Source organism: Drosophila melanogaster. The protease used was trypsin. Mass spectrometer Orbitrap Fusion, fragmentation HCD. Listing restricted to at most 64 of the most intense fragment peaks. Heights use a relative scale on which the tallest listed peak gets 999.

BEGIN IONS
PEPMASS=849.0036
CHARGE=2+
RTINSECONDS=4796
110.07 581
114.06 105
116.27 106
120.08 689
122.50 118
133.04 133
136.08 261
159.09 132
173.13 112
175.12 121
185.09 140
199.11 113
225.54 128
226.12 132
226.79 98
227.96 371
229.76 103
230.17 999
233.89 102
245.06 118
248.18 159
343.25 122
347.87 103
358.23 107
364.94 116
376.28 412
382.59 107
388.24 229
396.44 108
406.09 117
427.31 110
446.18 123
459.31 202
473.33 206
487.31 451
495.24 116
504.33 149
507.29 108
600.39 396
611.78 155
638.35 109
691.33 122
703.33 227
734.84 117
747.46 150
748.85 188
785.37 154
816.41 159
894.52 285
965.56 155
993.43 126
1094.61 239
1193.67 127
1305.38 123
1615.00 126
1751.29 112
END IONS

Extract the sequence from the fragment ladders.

The uncharged mass of the precursor at m/z 849.0036 (2+) is 1695.993 Da.

b series, reading in from the N-terminus, initial value a proton (1.007):
b2 388.24: +387.23 = a gap (could be A + S, or G + T, after taking off the terminal +229.16, in either order)
b3 487.31: +99.07 = V
b4 600.39: +113.08 = L/I
b5 747.46: +147.07 = F
b6 894.52: +147.06 = F
b7 965.56: +71.04 = A
b8 1094.61: +129.05 = E
b9 1193.67: +99.06 = V
Remaining mass between the last b ion and MH+ - H2O: 485.32 = a gap (could be K(+229.16) + Q, in either order)

These steps get as far as <387.23>VLFFAEV<485.32>, leaving the gaps open. L = Leu or Ile.

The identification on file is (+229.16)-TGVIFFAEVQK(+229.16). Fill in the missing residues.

(+229.16)-TG weighs 387.232, for the gap of 387.23.
QK(+229.16) weighs 485.316, for the gap of 485.32.
Calculated mass 1695.997 Da; observed 1695.993 Da.

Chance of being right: 99%
Interpreted peaks:
120.08	imm. F
230.17	whole tag
376.28	y1
388.24	b2
459.31	a3
487.31	b3
504.33	y2
600.39	b4
747.46	b5
894.52	b6
965.56	b7
1094.61	b8
1193.67	b9